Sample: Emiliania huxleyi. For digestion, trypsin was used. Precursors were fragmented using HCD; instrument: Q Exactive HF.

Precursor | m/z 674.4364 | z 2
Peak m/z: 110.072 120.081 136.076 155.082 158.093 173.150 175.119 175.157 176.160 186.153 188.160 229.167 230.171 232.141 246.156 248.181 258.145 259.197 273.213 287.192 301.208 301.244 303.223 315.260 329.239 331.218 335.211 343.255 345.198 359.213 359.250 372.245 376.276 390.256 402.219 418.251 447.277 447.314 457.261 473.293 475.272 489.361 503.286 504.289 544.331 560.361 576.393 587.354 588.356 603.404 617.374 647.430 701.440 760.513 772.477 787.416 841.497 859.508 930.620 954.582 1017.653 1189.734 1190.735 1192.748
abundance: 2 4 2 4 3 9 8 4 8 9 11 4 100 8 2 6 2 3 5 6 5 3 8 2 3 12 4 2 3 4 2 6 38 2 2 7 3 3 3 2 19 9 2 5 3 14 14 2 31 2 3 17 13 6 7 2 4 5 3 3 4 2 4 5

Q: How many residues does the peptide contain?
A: 9 residues.

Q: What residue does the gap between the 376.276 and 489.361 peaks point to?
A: Observed difference: 113.085. Matching residue: leucine or isoleucine (L/I). Residue mass: 113.084.

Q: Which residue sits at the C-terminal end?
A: K, lysine.

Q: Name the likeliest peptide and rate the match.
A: [TMT6plex]-TSGLIASLK[TMT6plex], near certain

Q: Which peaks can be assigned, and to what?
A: 230.171 [intact tag]; 258.145 [SGL internal]; 303.223 [a1]; 331.218 [b1]; 359.250 [y1-NH3]; 372.245 [y5-NH3 2+]; 376.276 [y1]; 390.256 [a2]; 418.251 [b2]; 447.277 [a3]; 457.261 [b3-H2O]; 475.272 [b3]; 489.361 [y2]; 560.361 [a4]; 576.393 [y3]; 588.356 [b4]; 647.430 [y4]; 701.440 [b5]; 760.513 [y5]; 772.477 [b6]; 841.497 [b7-H2O]; 859.508 [b7]; 930.620 [y7]; 954.582 [b8-H2O]; 1017.653 [y8]

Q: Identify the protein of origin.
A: ABC transporter domain-containing protein (EHUX00137_LOCUS14760, A0A7S3W9T2), residues 57 to 65; the same sequence is also encoded elsewhere (other genes: 1).

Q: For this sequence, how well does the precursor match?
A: Referenced to the computed m/z of 674.4342, the error is +3.2 ppm.

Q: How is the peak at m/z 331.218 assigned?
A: The peak at m/z 331.218 belongs to b1, i.e. the first residue (T), charge 1+.